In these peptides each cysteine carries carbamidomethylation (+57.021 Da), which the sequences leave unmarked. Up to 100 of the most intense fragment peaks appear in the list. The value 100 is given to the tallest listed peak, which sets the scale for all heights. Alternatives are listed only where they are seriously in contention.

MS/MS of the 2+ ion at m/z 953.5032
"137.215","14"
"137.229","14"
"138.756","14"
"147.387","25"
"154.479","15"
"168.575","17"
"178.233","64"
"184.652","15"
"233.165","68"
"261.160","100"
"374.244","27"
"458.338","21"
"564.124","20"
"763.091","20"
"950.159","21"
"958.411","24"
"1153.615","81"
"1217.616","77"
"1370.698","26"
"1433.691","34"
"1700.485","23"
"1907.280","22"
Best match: FIIVTDPNM[Oxidation]QGSEVVLK
Confidence: 0.90
Theoretical neutral mass: 1904.9918 Da; Error: +0.1 ppm; Bond coverage: 5 of 16; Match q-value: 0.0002; Protein: Trafficking protein particle complex subunit (LOC113497809, A0A7E5VYD8); Species: Trichoplusia ni; Neutral mass: 1904.992 Da; Stretches of unproven order: F1-I2, T5-D6, P7-E13, V14-K17
Interpreted peaks: 233.165 (a2); 261.160 (b2); 374.244 (b3); 458.338 (y4); 1153.615 (y11-CH4SO); 1217.616 (y11); 1433.691 (y13)

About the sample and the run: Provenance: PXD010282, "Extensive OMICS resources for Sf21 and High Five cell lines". Species listed for the study: Spodoptera frugiperda and Trichoplusia ni. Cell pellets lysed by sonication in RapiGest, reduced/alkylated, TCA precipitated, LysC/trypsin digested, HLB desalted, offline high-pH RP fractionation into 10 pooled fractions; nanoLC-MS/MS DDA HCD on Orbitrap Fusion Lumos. Sample details: strain: High Five; material: cells; extract: tryptic peptides, high pH reversed-phase prefractionated; method: MaxQuant Andromeda peak list, HCD FTMS. Proteolytic enzyme: trypsin. Processing: isotope clusters collapsed and converted to charge 1; other peaks left as measured.